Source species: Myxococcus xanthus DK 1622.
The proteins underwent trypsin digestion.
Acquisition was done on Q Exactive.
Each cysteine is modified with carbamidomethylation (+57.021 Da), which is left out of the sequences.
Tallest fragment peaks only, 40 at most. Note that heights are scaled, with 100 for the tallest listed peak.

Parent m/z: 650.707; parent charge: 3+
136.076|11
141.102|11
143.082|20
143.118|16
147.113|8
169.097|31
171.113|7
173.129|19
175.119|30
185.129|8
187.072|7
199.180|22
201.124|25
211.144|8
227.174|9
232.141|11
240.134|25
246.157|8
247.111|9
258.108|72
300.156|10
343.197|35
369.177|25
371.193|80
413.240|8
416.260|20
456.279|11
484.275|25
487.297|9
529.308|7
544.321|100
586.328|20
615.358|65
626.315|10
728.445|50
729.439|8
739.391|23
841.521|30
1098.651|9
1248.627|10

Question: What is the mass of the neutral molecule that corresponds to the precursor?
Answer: That works out to 1949.099 Da: (m/z − 1.00728) × 3.

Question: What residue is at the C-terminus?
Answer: R (arginine).

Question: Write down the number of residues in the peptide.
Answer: The peptide has 21 residues.

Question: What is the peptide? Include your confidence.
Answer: AADLIPAAESGLLLAGAALGR (near certain, 99%)

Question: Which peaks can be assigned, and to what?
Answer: 544.321 is y6; 371.193 is b4; 258.108 is b3; 615.358 is y7; 728.445 is y8; 343.197 is a4; 169.097 is int(PA); 175.119 is y1; 841.521 is y9; 484.275 is b5; 240.134 is int(PAA); 369.177 is int(PAAE); 199.180 is int(LI-CO); 143.082 is b2; 416.260 is y4; 143.118 is int(GL-CO); 232.141 is y2; 141.102 is int(PA-CO); 456.279 is a5; 300.156 is int(ADL); 227.174 is int(LI); 487.297 is y5; 1098.651 is y12; 185.129 is int(LA); 211.144 is int(IP); 413.240 is int(ADLI); 171.113 is int(GL); 187.072 is int(AD)